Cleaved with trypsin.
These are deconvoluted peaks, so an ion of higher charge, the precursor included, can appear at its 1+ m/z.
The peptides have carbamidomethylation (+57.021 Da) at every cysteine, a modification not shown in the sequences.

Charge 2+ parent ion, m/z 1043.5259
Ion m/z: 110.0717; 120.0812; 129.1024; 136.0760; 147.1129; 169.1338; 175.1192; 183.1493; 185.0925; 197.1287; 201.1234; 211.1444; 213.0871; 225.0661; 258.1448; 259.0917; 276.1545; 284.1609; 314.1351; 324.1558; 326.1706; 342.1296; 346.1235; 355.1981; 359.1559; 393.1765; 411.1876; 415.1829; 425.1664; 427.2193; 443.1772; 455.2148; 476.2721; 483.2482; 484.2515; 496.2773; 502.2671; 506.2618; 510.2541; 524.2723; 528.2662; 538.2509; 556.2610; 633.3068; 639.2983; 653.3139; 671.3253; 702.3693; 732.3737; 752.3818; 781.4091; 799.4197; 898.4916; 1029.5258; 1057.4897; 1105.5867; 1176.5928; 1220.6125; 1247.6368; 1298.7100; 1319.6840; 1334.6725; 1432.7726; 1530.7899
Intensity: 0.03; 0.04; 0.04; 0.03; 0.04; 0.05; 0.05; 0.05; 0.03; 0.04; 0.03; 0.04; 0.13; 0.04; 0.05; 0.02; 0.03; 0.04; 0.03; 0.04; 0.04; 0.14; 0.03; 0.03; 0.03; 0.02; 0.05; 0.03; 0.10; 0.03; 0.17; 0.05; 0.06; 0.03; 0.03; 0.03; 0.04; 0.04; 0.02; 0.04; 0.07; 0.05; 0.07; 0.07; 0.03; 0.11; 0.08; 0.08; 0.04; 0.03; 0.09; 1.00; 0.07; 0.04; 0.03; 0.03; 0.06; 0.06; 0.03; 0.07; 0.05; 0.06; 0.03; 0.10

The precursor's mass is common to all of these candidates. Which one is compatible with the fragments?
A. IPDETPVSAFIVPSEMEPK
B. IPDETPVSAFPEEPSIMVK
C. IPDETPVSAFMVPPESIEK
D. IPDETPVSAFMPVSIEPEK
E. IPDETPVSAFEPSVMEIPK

C. Count of matched b and y ions: 12 for A, 12 for B, 17 for C, 15 for D and 12 for E.

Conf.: 99%
Identified fragments:
y7+ 799.4197
int. PDET 443.1772
int. PDE 342.1296
int. PD 213.0871
b6+ 653.3139
y14+ 1530.7899
y7-H2O+ 781.4091
y6+ 702.3693
b5+ 556.2610
int. PVSAFM 633.3068
a5+ 528.2662
y8+ 898.4916
y10+ 1176.5928
y4+ 476.2721
y12+ 1334.6725
int. PPES 411.1876
b4+ 455.2148
a2+ 183.1493
y2-H2O+ 258.1448
int. PV-CO 169.1338
b5-H2O+ 538.2509
int. PPESI 524.2723
y9+ 1029.5258
y1+ 147.1129
int. PV 197.1287
b2+ 211.1444
int. PVSAF 502.2671
immonium F 120.0812
y1-H2O+ 129.1024
int. PPE 324.1558
int. PVS 284.1609
b3+ 326.1706
y9-H2O++ 506.2618
int. PDETPV 639.2983
int. PES 314.1351
y11+ 1247.6368
y2+ 276.1545
int. SI 201.1234
int. PD-CO 185.0925
a4+ 427.2193
b7+ 752.3818
int. DET 346.1235
int. PVSA 355.1981